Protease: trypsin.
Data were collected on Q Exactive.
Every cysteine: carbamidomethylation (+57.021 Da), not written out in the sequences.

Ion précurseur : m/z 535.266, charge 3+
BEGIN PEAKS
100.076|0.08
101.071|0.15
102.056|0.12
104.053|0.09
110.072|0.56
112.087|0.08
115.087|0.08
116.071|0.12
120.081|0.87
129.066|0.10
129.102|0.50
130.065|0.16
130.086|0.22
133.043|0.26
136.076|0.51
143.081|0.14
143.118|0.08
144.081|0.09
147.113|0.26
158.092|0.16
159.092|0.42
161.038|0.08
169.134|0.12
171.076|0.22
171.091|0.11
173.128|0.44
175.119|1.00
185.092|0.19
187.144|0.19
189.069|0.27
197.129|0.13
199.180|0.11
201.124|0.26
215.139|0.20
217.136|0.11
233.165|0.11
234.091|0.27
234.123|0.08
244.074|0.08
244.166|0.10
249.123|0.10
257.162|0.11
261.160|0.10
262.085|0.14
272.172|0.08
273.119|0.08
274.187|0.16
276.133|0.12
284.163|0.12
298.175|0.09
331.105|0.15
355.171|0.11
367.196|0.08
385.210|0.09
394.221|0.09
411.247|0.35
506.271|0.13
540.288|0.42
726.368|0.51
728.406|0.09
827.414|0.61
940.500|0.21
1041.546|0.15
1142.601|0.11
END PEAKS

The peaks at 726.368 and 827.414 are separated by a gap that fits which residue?
The two peaks differ by 101.046; this matches threonine (T), residue mass 101.048.

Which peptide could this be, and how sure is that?
CTSLTTLTWEHVR (confidence 0.99)

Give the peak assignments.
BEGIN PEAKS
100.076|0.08 n/a
101.071|0.15 n/a
102.056|0.12 Imm-E
104.053|0.09 n/a
110.072|0.56 Imm-H
112.087|0.08 Imm-R-NH3
115.087|0.08 n/a
116.071|0.12 n/a
120.081|0.87 n/a
129.066|0.10 n/a
129.102|0.50 n/a
130.065|0.16 n/a
130.086|0.22 n/a
133.043|0.26 a1
136.076|0.51 n/a
143.081|0.14 n/a
143.118|0.08 n/a
144.081|0.09 n/a
147.113|0.26 n/a
158.092|0.16 y1-NH3
159.092|0.42 Imm-W
161.038|0.08 n/a
169.134|0.12 n/a
171.076|0.22 n/a
171.091|0.11 n/a
173.128|0.44 internal SL-CO
175.119|1.00 y1
185.092|0.19 n/a
187.144|0.19 internal LT-CO
189.069|0.27 n/a
197.129|0.13 internal LT-H2O
199.180|0.11 n/a
201.124|0.26 internal SL
215.139|0.20 internal LT
217.136|0.11 n/a
233.165|0.11 n/a
234.091|0.27 a2
234.123|0.08 n/a
244.074|0.08 b2-H2O
244.166|0.10 n/a
249.123|0.10 n/a
257.162|0.11 y2-NH3
261.160|0.10 n/a
262.085|0.14 b2
272.172|0.08 n/a
273.119|0.08 n/a
274.187|0.16 y2
276.133|0.12 n/a
284.163|0.12 n/a
298.175|0.09 n/a
331.105|0.15 b3-H2O
355.171|0.11 y5-NH3++
367.196|0.08 n/a
385.210|0.09 n/a
394.221|0.09 y3-NH3
411.247|0.35 y3
506.271|0.13 n/a
540.288|0.42 y4
726.368|0.51 y5
728.406|0.09 n/a
827.414|0.61 y6
940.500|0.21 y7
1041.546|0.15 y8
1142.601|0.11 y9
END PEAKS

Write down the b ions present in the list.
b2.

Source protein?
RNA binding protein (NCU06684, V5ILH6), residues 71 to 83.

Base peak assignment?
The peak at m/z 175.119 is assigned to y1, which represents the last residue (R), charge 1+.